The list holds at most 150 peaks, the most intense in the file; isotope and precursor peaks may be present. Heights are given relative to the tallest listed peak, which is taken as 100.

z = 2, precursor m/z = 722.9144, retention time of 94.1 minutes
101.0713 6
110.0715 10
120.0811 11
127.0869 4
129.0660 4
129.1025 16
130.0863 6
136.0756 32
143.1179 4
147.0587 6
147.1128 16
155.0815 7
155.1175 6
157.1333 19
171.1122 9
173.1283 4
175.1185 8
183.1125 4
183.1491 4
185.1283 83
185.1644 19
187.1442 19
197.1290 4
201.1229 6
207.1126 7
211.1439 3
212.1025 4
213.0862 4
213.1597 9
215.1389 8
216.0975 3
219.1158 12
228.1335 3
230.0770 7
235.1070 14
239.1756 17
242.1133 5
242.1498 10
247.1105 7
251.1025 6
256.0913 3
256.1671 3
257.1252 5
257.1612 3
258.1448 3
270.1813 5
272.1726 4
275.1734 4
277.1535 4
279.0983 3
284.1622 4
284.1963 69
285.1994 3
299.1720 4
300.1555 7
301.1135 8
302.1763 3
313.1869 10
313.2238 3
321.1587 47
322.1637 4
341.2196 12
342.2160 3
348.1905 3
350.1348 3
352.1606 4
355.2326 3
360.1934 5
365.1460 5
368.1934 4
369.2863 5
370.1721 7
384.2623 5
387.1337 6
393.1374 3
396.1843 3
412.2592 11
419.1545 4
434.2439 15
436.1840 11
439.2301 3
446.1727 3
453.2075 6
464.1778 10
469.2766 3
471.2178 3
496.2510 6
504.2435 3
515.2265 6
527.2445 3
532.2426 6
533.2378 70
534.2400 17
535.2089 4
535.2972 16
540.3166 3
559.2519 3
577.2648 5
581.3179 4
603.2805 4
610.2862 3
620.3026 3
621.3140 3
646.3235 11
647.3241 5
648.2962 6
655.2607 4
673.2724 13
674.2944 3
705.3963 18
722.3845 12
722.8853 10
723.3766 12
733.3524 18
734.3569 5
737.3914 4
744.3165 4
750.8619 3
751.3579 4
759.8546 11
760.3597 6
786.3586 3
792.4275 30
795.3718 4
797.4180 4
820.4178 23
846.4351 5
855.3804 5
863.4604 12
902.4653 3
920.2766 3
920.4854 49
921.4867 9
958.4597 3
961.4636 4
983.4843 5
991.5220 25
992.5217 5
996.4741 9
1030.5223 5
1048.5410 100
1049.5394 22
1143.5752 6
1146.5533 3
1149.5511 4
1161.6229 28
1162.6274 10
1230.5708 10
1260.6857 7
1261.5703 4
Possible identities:
  IAVIGAGASGLTC[Propionamide]IK | 0.75
Annotation: 101.0713 internal GA-CO, 129.0660 internal GA, 129.1025 y1-H2O, 130.0863 y1-NH3, 143.1179 internal AV-CO, 147.1128 y1, 157.1333 a2, 171.1122 internal AV, 185.1283 b2, 185.1644 internal VI-CO, 187.1442 internal LT-CO, 197.1290 internal LT-H2O, 213.1597 internal VI, 215.1389 internal LT, 216.0975 internal GAS, 242.1498 internal IGA, 257.1252 internal GAGA, 258.1448 internal SGL, 270.1813 internal VIG, 284.1963 b3, 285.1994 b3+i, 299.1720 internal IGAG, 341.2196 internal AVIG, 434.2439 y3, 581.3179 y12^2, 705.3963 y6, 792.4275 y7, 846.4351 y8-NH3, 863.4604 y8, 920.4854 y9, 921.4867 y9+i, 991.5220 y10, 992.5217 y10+i, 1048.5410 y11, 1049.5394 y11+i, 1161.6229 y12, 1162.6274 y12+i, 1260.6857 y13

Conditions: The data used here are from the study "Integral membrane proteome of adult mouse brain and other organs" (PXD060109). Species sampled: Mus musculus. Recorded for this sample: genotype: wild type; material: intestine; extract: integral membrane fraction (carbonate-extracted); time: adult. The digesting enzyme was trypsin.